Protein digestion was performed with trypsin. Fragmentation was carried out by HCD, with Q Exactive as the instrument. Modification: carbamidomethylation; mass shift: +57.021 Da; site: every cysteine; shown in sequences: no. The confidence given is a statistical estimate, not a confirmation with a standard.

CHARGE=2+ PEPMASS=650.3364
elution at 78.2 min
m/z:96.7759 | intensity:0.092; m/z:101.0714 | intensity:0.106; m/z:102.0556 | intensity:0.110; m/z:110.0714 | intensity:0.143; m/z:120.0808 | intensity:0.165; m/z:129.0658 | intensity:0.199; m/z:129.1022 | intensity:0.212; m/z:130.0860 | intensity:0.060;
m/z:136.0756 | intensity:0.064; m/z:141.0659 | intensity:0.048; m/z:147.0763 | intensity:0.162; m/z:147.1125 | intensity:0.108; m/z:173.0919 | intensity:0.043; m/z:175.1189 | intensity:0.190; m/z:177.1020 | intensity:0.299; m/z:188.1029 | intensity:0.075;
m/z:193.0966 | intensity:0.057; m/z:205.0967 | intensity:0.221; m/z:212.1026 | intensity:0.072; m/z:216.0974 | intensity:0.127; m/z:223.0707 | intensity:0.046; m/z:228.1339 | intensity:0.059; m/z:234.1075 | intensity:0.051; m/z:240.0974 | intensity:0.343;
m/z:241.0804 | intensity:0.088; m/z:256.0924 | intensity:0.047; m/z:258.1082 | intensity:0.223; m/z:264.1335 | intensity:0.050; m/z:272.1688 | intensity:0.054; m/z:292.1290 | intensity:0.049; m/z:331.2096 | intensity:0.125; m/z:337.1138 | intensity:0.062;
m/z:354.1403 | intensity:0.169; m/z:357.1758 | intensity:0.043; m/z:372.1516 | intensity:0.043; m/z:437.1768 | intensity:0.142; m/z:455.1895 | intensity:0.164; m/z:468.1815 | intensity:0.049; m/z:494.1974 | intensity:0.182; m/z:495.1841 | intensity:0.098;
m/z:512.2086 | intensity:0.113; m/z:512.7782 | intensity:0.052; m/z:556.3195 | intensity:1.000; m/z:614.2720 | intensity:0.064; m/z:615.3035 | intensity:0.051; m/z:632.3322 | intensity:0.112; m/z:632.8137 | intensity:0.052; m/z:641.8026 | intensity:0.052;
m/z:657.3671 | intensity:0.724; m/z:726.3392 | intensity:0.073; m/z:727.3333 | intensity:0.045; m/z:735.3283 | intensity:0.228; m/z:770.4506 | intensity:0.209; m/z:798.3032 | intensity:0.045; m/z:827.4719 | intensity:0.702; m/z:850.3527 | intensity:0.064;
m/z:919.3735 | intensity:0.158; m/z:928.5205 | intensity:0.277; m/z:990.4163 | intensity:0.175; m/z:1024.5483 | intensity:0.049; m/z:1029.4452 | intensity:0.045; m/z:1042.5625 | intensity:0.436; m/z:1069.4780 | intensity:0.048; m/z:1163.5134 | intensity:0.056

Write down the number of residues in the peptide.
Number of residues: 12.

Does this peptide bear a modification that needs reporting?
None.

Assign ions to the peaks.
imm(Q) at 101.0714, a1 at 102.0556, y1 at 175.1189, internal NT-CO at 188.1029, internal NT at 216.0974, b2-H2O at 240.0974, b2-NH3 at 241.0804, b2 at 258.1082, y3 at 331.2096, b3-H2O at 354.1403, b3 at 372.1516, b4-H2O at 455.1895, b5-H2O at 512.2086, y10-H2O++ at 512.7782, y5 at 556.3195, y6 at 657.3671, b7-H2O at 726.3392, y7 at 770.4506, y8 at 827.4719, y9 at 928.5205, y10-H2O at 1024.5483, y10 at 1042.5625

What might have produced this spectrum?
EQNTGLTPQGVR
Assignment confidence: 99%

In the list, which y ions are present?
y1, y3, y5, y6, y7, y8, y9 and y10.

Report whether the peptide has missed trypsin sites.
There are none.

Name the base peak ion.
The peak at m/z 556.3195 belongs to y5, i.e. the last 5 residues (PQGVR), charge 1+.

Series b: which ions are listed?
b2 and b3.